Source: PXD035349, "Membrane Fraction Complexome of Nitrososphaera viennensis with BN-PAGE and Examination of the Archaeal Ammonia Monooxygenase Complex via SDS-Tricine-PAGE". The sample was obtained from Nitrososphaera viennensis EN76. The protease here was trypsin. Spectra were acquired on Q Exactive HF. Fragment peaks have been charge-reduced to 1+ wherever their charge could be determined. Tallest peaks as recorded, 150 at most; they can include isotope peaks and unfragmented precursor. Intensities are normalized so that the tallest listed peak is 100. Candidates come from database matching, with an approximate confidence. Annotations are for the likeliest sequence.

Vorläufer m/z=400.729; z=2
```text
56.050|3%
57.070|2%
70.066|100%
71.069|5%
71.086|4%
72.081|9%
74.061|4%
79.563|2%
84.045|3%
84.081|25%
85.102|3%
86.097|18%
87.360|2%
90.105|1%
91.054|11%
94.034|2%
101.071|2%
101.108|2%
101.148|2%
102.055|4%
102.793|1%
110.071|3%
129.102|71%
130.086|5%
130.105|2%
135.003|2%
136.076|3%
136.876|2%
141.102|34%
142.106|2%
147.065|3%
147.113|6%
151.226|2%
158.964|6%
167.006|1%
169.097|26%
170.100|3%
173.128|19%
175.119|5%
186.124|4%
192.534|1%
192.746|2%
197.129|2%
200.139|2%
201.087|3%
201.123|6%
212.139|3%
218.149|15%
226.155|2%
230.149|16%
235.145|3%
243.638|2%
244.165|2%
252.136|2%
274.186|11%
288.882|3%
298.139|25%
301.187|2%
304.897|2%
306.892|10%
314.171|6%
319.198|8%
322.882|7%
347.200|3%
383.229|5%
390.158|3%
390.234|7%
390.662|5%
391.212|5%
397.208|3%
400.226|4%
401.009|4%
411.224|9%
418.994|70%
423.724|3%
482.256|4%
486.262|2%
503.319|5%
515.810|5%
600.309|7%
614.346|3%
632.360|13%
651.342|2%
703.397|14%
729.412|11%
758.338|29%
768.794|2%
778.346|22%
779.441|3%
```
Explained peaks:
218.149 y2
319.198 y3
390.234 y4
503.319 y5
632.360 y6
703.397 y7
169.097 b2
298.139 b3
411.224 b4
482.256 b5
200.139 y2-18
201.123 y2-17
301.187 y3-18
614.346 y6-18
347.200 b7-18^2+
141.102 a2
383.229 a4
314.171 internal AEI
70.066 immonium P
74.061 immonium T
84.045 immonium E-18
84.081 immonium K-17
86.097 immonium L/I
101.108 immonium K
102.055 immonium E
71.069 immonium P isotope
142.106 a2 isotope
170.100 b2 isotope
Sequences that fit:
#1 PAEIATKA - 0.99
Formula: C35H61N9O12
Calculated mass: 799.4440 Da
Explained intensity: 45%
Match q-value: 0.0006
Precursor neutral mass: 799.443 Da